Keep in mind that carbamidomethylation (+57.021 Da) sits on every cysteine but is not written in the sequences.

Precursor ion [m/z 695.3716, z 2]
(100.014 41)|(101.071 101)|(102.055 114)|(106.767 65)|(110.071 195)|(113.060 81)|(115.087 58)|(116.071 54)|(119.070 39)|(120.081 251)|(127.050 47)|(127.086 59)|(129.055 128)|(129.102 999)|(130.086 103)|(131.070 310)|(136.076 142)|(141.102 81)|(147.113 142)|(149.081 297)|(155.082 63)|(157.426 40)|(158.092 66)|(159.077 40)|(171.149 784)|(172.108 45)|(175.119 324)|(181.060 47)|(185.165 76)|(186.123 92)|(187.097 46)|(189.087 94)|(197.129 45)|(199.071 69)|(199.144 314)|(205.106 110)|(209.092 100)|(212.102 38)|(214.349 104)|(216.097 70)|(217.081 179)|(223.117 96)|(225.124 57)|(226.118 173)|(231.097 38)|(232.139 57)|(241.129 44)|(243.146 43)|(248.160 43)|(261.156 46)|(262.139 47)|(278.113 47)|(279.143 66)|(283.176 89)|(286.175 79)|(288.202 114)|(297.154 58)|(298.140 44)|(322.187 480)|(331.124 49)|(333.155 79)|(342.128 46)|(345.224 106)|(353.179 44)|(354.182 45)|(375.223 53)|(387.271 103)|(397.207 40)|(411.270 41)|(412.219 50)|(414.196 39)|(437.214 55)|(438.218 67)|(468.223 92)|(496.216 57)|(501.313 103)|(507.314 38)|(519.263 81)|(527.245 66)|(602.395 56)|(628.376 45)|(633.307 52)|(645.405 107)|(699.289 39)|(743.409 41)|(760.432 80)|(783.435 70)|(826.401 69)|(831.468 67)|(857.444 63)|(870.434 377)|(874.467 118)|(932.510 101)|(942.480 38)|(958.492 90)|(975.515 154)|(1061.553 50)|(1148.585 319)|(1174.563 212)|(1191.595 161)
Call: VVSETNDTR(cit)VLR
Certainty: probable
Competing matches: -
PTMs: citrullination on R9
Formula: C57H100N18O22
Precursor mass error: +1.9 ppm
Matched intensity: 27%
Bonds covered: 9 of 11
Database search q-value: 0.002
Protein match: Keratin, type I cytoskeletal 18 (Krt18, P05784)
Protein positions: 411-422
Organism: Mus musculus
Neutral mass: 1388.729 Da
Fragment matches: 102.055: E immonium | 158.092: y1-NH3 | 171.149: a2 | 175.119: y1 | 199.144: b2 | 286.175: b3 | 288.202: y2 | 331.124: internal TND | 387.271: y3 | 397.207: b4-H2O | 628.376: y5-NH3 | 645.405: y5 | 743.409: y6-NH3 | 760.432: y6 | 857.444: y7-NH3 | 874.467: y7 | 958.492: y8-NH3 | 975.515: y8 | 1174.563: y10-NH3 | 1191.595: y10

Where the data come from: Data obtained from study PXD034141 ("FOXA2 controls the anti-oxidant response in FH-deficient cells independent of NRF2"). Sample: Mus musculus. Conditions of this sample: strain: Fh1-/- clone 1 cell line; material: cells; genotype: Fh1 knockout; time: 48 hours culture; extract: RIME immunoprecipitation, on-bead tryptic digest. Proteolytic enzyme: trypsin. Instrument: Q Exactive HF, HCD.